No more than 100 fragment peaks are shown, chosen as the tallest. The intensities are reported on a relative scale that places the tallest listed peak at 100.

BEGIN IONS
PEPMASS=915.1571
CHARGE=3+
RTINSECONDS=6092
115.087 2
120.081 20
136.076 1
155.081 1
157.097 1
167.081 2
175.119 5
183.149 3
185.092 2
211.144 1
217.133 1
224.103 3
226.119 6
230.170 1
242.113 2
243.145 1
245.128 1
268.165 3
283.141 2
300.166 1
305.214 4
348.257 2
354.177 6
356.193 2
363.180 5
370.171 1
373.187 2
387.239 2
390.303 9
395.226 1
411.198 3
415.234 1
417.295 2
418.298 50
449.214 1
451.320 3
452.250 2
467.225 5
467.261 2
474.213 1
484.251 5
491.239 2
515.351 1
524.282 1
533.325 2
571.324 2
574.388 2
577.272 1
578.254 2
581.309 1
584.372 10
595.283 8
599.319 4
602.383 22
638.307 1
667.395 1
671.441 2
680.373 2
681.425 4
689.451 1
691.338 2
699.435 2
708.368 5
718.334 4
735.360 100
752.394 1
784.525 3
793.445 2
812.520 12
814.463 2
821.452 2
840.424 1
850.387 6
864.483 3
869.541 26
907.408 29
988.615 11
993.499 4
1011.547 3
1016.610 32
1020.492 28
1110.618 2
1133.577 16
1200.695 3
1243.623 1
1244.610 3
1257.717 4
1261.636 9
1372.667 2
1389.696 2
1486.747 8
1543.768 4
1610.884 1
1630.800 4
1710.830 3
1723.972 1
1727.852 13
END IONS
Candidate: [TMTpro]-IPSPIGFPSGPQQLLGDPFQGMR, 0.99
Molecular formula: C119[13C]7H196N30[15N]2O34S; Error: +0.2 ppm; Backbone bonds with an ion: 21 of 22; Measured neutral mass: 2742.449 Da; Residues the ladder does not order: G21-M22
Assignments: imm F 120.081; int GP 155.081; int PS-CO 157.097; int PS-H2O 167.081; y1 175.119; int PI-CO 183.149; int PS 185.092; int PI 211.144; int FP-CO 217.133; int PSG-H2O 224.103; int PQ 226.119; int PSG 242.113; int FP 245.128; int PIG 268.165; int GPQ 283.141; whole tag 305.214; int PQQ 354.177; y3 363.180; int SGPQ 370.171; int PFQ 373.187; a1 390.303; int PSPI 395.226; int GPQQ 411.198; int PIGF 415.234; b1 418.298; int PSPIG 452.250; int PSGPQ 467.225; int PQQL 467.261; y4-NH3 474.213; y4 491.239; b2 515.351; a3 574.388; b3-H2O 584.372; int PSGPQQ 595.283; int PSPIGF 599.319; b3 602.383; y5 638.307; a4 671.441; b4-H2O 681.425; b4 699.435; y6-NH3 718.334; y6 735.360; a5 784.525; b5 812.520; y7 850.387; b6 869.541; y8 907.408; a7 988.615; b7 1016.610; y9 1020.492; y10 1133.577; b9 1200.695; y11-H2O 1243.623; y11-NH3 1244.610; b10 1257.717; y11 1261.636; y12-NH3 1372.667; y12 1389.696; y13 1486.747; y14 1543.768; b13 1610.884; y15 1630.800; y16-NH3 1710.830; b14 1723.972; y16 1727.852

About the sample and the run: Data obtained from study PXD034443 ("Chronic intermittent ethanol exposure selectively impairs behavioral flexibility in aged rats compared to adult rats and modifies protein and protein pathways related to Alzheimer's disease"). Sample origin: Rattus norvegicus. Sample details: material: hippocampus; time: aged (70 weeks old at start); tmt mix: ethanol gavage and water gavage rats; fraction: 19. Proteolytic enzyme: trypsin. Instrument: Q Exactive HF.